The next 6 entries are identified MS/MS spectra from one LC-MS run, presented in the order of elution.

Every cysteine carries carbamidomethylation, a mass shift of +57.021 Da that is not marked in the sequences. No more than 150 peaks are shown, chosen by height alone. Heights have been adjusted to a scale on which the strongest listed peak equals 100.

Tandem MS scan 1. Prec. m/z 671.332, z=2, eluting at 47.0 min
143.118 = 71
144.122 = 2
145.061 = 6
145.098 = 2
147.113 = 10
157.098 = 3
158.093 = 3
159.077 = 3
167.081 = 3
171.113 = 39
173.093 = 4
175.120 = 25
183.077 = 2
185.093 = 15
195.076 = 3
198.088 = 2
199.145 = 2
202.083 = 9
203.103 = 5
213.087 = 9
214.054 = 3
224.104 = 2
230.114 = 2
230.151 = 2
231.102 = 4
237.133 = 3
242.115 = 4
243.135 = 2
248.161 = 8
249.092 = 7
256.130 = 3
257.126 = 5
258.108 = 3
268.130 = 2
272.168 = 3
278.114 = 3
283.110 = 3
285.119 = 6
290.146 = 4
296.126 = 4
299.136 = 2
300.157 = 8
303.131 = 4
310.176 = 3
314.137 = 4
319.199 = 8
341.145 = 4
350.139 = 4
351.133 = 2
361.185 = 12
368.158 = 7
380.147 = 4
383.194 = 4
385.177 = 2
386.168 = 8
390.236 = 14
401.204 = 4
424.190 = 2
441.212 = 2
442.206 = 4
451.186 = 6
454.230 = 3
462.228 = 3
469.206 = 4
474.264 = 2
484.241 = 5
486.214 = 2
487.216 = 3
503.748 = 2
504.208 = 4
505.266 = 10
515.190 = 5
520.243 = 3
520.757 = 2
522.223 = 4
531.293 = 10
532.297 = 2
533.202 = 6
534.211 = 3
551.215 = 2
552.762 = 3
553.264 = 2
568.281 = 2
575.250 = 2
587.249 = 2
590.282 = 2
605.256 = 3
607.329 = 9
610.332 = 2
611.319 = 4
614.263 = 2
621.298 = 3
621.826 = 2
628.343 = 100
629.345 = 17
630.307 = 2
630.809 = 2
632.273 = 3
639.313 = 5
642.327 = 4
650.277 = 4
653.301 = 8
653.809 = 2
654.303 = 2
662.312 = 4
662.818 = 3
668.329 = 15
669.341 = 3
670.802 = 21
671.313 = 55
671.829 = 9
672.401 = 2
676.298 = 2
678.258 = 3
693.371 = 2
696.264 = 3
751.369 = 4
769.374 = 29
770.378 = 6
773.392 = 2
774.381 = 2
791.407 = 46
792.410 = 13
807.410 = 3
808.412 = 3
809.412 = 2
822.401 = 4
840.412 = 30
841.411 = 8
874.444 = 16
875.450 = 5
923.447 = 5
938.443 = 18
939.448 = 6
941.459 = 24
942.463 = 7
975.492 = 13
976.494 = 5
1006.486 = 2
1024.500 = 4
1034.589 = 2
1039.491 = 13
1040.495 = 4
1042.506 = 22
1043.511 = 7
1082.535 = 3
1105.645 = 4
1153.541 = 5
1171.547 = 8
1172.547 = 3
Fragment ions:
143.118: a2
144.122: a2 isotope
147.113: y1
171.113: b2
230.151: y2-H2O
248.161: y2
258.108: internal DAA
300.157: b3
319.199: y3
380.147: internal TYD
383.194: b4-H2O
390.236: y4
401.204: b4
451.186: internal ATYD
462.228: y9-H2O 2+
484.241: b5-H2O
505.266: y5
668.329: y6
751.369: y7-H2O
769.374: y7
770.378: y7 isotope
822.401: y8-H2O
840.412: y8
841.411: y8 isotope
923.447: y9-H2O
941.459: y9
942.463: y9 isotope
1024.500: y10-H2O
1042.506: y10
1043.511: y10 isotope
1153.541: y11-H2O
1171.547: y11
1172.547: y11 isotope
Plausible peptides:
* GLETTATYDAATK: 99%
Residues whose order the peaks leave open: G1-L2

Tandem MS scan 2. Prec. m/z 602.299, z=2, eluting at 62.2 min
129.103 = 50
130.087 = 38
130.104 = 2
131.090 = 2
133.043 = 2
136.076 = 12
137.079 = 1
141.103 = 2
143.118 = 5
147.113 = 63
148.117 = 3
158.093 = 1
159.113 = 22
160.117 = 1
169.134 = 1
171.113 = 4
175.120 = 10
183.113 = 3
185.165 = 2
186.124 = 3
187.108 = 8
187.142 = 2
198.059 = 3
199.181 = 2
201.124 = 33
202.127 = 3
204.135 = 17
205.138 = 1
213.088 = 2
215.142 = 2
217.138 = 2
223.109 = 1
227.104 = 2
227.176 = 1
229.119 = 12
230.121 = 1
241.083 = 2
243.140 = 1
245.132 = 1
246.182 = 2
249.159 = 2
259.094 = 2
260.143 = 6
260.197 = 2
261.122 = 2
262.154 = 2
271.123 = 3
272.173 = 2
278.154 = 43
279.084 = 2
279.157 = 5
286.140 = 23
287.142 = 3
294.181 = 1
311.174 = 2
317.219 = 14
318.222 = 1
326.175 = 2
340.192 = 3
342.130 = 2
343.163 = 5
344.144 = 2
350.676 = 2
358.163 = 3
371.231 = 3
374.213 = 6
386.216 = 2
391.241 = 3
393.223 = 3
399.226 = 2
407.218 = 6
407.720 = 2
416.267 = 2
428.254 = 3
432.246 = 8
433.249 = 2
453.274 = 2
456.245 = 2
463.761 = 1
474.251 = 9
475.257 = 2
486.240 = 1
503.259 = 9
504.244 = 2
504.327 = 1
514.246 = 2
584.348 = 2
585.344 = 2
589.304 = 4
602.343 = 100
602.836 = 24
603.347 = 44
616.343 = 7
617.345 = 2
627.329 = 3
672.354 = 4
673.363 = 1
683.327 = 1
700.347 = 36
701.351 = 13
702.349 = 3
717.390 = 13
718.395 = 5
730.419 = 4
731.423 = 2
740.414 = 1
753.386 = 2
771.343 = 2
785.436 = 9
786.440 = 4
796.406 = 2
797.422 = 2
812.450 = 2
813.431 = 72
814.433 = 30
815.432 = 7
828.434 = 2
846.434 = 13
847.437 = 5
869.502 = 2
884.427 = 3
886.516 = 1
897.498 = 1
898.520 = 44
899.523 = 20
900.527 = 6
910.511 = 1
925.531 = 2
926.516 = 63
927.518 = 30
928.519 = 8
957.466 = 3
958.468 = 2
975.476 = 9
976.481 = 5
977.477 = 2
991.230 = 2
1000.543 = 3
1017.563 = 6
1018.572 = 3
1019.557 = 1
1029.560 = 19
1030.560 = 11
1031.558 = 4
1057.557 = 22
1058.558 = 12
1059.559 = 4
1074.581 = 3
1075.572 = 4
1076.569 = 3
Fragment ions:
158.093: y1-NH3
175.120: y1
201.124: a2
202.127: a2 isotope
229.119: b2
230.121: b2 isotope
358.163: b3
374.213: y3
503.259: y4
616.343: y5
617.345: y5 isotope
683.327: b6-H2O
717.390: y6
718.395: y6 isotope
846.434: y7
847.437: y7 isotope
957.466: y8-H2O
958.468: y8-H2O isotope
975.476: y8
976.481: y8 isotope
977.477: y8 2nd isotope
Plausible peptides:
* DLEETIEAQR: 90%
Residues whose order the peaks leave open: D1-L2, A8-Q9

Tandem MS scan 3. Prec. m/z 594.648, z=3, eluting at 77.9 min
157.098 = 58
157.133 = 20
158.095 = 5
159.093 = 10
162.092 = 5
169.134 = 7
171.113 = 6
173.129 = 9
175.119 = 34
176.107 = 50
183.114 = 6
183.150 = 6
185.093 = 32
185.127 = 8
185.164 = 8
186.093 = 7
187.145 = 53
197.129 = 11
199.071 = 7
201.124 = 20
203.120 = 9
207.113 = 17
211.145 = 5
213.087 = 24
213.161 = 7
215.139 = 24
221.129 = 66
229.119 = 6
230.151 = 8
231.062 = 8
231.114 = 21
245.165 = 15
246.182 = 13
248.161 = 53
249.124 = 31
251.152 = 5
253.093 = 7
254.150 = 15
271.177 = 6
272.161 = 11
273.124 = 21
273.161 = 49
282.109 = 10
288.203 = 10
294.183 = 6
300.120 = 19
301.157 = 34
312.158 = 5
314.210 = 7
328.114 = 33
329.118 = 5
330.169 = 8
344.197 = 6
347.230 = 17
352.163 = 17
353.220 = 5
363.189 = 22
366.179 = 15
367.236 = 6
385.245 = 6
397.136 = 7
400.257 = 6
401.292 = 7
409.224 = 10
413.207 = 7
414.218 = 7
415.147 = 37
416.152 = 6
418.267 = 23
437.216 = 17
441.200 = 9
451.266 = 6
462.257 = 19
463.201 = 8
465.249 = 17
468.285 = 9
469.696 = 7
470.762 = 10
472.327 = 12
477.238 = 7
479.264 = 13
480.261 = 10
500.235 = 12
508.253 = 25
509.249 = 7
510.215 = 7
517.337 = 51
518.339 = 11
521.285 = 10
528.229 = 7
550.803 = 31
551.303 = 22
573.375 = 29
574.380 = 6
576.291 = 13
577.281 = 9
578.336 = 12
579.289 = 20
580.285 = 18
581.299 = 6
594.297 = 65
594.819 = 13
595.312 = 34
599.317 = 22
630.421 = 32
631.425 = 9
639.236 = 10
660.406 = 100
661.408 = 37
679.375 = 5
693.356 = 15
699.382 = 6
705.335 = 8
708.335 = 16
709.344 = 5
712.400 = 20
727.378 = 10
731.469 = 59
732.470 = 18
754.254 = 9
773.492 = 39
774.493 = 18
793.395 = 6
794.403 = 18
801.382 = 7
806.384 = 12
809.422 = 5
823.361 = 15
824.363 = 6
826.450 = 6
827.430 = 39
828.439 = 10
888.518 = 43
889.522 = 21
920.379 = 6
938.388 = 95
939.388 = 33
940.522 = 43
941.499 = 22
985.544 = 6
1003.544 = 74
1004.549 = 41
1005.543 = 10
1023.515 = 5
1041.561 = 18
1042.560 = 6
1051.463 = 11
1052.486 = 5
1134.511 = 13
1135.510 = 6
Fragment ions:
157.133: a2
185.127: b2
201.124: y4-NH3 2+
246.182: y2
272.161: a3
312.158: internal DIT-H2O
314.210: internal TIV
330.169: internal DIT
347.230: y3
366.179: internal LDH
385.245: internal TIVA
400.257: y4-H2O
409.224: a4
418.267: y4
437.216: b4
469.696: b9 2+
480.261: a5
508.253: b5
517.337: y5
518.339: y5 isotope
579.289: b6
630.421: y6
631.425: y6 isotope
708.335: b7
709.344: b7 isotope
731.469: y7
732.470: y7 isotope
823.361: b8
824.363: b8 isotope
920.379: b9-H2O
938.388: b9
939.388: b9 isotope
1051.463: b10
1134.511: b11-H2O
1135.510: b11-H2O isotope
Plausible peptides:
* ALDHAAEDDITIVATVK: 99%
Residues whose order the peaks leave open: A1-L2, D3-H4, V16-K17

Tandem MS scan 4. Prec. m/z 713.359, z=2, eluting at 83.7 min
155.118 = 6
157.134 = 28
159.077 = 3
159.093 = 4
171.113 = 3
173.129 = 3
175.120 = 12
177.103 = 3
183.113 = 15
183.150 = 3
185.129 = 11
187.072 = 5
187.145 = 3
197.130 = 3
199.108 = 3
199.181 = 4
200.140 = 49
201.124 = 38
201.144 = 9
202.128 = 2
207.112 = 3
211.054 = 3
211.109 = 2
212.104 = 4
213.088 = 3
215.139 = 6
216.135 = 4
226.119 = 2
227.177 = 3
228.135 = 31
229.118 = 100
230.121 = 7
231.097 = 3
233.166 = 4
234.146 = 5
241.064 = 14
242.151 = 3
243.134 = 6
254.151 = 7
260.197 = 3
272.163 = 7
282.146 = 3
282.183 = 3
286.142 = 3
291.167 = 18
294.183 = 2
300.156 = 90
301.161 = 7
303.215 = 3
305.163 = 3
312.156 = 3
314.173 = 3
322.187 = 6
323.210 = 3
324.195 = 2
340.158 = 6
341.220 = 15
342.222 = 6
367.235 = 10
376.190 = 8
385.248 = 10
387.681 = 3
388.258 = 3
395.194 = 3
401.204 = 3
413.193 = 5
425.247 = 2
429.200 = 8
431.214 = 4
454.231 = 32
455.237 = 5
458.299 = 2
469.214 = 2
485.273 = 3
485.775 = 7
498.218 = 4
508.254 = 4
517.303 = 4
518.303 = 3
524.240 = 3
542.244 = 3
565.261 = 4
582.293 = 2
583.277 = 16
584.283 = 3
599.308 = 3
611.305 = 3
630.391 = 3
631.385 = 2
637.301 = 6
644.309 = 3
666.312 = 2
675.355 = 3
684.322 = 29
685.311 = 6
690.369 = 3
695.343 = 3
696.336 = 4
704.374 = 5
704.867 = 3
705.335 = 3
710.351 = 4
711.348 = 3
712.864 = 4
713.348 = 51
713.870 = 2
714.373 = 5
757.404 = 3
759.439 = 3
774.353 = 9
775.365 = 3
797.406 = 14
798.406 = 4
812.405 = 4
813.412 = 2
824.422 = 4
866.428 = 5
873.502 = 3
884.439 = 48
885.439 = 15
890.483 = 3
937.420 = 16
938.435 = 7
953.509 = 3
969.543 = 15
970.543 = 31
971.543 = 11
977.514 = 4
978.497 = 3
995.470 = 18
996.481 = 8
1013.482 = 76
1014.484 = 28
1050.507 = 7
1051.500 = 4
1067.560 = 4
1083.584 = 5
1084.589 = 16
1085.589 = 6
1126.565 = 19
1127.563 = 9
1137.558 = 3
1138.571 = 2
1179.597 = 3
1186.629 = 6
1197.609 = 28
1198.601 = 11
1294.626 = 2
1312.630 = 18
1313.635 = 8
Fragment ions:
157.134: internal AI-CO
159.077: internal DA-CO
185.129: internal AI
187.072: internal DA
187.145: internal LT-CO
197.130: internal LT-H2O
201.124: a2
202.128: a2 isotope
211.109: b2-H2O
213.088: internal TE-H2O
215.139: internal LT
216.135: y2-H2O
229.118: b2
230.121: b2 isotope
231.097: internal TE
234.146: y2
243.134: internal IE
272.163: a3
282.146: b3-H2O
291.167: y3
300.156: b3
301.161: b3 isotope
314.173: internal AIE
401.204: internal AIES
429.200: internal DAIE
431.214: internal ESLT
454.231: y4
455.237: y4 isotope
565.261: y5-H2O
583.277: y5
584.283: y5 isotope
599.308: y11 2+
611.305: b6-H2O
666.312: y6-H2O
684.322: y6
797.406: y7
798.406: y7 isotope
866.428: y8-H2O
884.439: y8
885.439: y8 isotope
995.470: y9-H2O
996.481: y9-H2O isotope
1013.482: y9
1014.484: y9 isotope
1126.565: y10
1127.563: y10 isotope
1179.597: y11-H2O
1197.609: y11
1294.626: y12-H2O
1312.630: y12
1313.635: y12 isotope
Plausible peptides:
* IDAIESLTEYGSK: 99%
Residues whose order the peaks leave open: S12-K13
Probable second peptide in the scan: NLLNPNQLEQIK, 2+, precursor 712.40. Ions: b2 228.135, y2 260.197, b3 341.220, y3 388.258, y4 517.303, y8 969.543, y9 1083.584

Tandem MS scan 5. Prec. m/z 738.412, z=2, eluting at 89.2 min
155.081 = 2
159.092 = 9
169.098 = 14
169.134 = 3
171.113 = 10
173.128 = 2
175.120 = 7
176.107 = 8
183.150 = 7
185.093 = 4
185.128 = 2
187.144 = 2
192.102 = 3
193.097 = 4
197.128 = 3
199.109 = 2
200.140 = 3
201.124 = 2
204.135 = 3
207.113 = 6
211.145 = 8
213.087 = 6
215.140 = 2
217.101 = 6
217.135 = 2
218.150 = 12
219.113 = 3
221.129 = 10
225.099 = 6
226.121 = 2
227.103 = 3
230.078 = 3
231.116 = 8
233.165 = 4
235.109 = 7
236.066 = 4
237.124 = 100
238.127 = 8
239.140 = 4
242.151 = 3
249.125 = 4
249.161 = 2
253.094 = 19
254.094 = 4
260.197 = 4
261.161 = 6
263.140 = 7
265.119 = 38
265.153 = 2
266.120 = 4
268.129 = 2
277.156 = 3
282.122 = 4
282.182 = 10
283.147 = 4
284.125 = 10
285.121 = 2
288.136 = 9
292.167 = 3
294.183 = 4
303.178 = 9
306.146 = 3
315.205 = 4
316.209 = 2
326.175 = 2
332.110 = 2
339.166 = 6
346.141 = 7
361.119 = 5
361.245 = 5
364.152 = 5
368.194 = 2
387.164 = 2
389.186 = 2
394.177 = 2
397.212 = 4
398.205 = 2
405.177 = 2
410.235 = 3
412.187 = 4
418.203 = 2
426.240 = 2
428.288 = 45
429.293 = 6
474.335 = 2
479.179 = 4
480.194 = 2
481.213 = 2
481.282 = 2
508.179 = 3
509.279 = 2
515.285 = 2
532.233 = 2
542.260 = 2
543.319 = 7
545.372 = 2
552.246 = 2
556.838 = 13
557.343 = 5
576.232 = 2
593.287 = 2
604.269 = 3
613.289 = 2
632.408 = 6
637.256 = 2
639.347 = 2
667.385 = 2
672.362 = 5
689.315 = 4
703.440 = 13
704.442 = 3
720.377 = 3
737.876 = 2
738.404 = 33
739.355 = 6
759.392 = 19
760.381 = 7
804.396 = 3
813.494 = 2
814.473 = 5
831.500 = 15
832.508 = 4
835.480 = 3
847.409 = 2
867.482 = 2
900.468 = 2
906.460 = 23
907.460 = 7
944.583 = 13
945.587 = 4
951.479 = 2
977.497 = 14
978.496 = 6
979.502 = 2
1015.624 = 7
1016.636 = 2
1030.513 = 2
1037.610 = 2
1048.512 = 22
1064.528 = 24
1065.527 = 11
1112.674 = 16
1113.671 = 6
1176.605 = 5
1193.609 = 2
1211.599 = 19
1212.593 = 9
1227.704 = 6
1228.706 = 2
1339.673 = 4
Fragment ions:
221.129: a2
231.116: b2-H2O
249.125: b2
260.197: y2
346.141: b3-H2O
361.245: y3
364.152: b3
474.335: y4
532.233: b5
545.372: y5
556.838: y11 2+
557.343: y11 2+ isotope
632.408: y6
703.440: y7
704.442: y7 isotope
813.494: y8-H2O
814.473: y8-NH3
831.500: y8
832.508: y8 isotope
944.583: y9
945.587: y9 isotope
1015.624: y10
1112.674: y11
1113.671: y11 isotope
1227.704: y12
1228.706: y12 isotope
Plausible peptides:
* FTDPALQASALTIK: 99%
Residues whose order the peaks leave open: F1-T2, I13-K14

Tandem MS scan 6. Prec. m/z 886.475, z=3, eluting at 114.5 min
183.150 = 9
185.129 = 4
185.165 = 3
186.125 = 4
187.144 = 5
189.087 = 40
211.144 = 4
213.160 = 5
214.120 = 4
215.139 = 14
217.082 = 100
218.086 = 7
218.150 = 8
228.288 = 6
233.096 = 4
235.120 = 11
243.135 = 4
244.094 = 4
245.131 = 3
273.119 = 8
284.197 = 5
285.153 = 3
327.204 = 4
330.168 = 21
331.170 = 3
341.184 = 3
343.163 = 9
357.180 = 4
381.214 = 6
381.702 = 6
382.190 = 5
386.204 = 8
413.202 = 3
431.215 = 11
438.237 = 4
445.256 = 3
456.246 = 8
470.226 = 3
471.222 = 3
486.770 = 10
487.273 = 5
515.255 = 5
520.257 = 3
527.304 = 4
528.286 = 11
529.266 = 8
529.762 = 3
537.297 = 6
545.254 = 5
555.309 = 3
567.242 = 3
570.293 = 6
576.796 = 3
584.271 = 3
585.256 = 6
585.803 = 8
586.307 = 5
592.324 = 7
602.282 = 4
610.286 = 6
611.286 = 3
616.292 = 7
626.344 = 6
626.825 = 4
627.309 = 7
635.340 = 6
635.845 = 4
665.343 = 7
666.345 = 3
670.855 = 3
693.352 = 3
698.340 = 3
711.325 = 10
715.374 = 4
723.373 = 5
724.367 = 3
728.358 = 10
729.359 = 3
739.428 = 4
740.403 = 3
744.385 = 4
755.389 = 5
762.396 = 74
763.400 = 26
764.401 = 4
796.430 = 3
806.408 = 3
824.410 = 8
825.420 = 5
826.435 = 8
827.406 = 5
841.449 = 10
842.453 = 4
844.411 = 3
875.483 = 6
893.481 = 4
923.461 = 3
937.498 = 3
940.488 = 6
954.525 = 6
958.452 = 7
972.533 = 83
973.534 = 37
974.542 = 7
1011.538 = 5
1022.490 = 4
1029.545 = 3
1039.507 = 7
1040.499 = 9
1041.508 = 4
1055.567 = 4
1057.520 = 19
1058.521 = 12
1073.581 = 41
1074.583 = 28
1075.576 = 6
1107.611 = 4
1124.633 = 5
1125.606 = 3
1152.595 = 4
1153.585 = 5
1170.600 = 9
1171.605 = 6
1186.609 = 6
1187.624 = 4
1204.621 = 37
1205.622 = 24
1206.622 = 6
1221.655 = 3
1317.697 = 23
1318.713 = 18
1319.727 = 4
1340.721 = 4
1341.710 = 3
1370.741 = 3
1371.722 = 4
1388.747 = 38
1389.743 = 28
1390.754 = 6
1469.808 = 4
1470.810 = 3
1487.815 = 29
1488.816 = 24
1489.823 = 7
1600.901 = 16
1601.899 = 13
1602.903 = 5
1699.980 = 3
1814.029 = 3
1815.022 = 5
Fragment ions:
183.150: internal PL-CO
185.129: internal AL
185.165: internal VI-CO
186.125: internal NV-CO
187.144: internal LT-CO
189.087: a2
211.144: internal PL
213.160: internal VI
214.120: internal NV
215.139: internal LT
217.082: b2
218.086: b2 isotope
218.150: y2
233.096: internal MT
235.120: internal PH
243.135: internal EL
244.094: internal EN
245.131: internal LM
273.119: internal TGN
284.197: internal IVA
327.204: internal NVI
330.168: b3
331.170: b3 isotope
343.163: internal ENV
357.180: internal NLE
381.214: y3
381.702: y6 2+
382.190: internal PHF
386.204: internal LTGN
413.202: b4-H2O
431.215: b4
445.256: internal PLPH
456.246: internal LENV
470.226: b5-H2O
471.222: internal NLEN
486.770: y8 2+
487.273: y8 2+ isotope
528.286: y4
537.297: y9 2+
545.254: internal PHFY
584.271: b6-H2O
585.256: b6-NH3
592.324: internal PLPHF
602.282: b6
616.292: internal PHFYA
665.343: y5
666.345: y5 isotope
698.340: b7-NH3
755.389: internal PLPHFY
762.396: y6
763.400: y6 isotope
764.401: y6 2nd isotope
844.411: b8
875.483: y7
958.452: b9
972.533: y8
973.534: y8 isotope
974.542: y8 2nd isotope
1039.507: b10-H2O
1040.499: b10-NH3
1041.508: b10-NH3 isotope
1055.567: y9-H2O
1057.520: b10
1058.521: b10 isotope
1073.581: y9
1074.583: y9 isotope
1152.595: b11-H2O
1153.585: b11-NH3
1170.600: b11
1171.605: b11 isotope
1186.609: y10-H2O
1204.621: y10
1205.622: y10 isotope
1206.622: y10 2nd isotope
1317.697: y11
1340.721: b13
1370.741: y12-H2O
1371.722: y12-NH3
1388.747: y12
1389.743: y12 isotope
1390.754: y12 2nd isotope
1469.808: y13-H2O
1470.810: y13-H2O isotope
1487.815: y13
1488.816: y13 isotope
1489.823: y13 2nd isotope
1600.901: y14
1601.899: y14 isotope
1602.903: y14 2nd isotope
1699.980: y15
Plausible peptides:
* SELTGNLENVIVALMTPLPHFYAK: 99%
Residues whose order the peaks leave open: S1-E2, G5-N6, L7-E8, A23-K24

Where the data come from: The sample was sourced from Bombyx mori. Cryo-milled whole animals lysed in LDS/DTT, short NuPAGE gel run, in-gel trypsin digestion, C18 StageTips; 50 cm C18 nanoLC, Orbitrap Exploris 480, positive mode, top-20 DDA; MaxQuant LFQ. Sample conditions: material: whole animal; time: pupa, day 3 post-pupation; stage: pupa. Protease used: trypsin. For these measurements the instrument was Orbitrap Exploris 480 and fragmentation was done by HCD.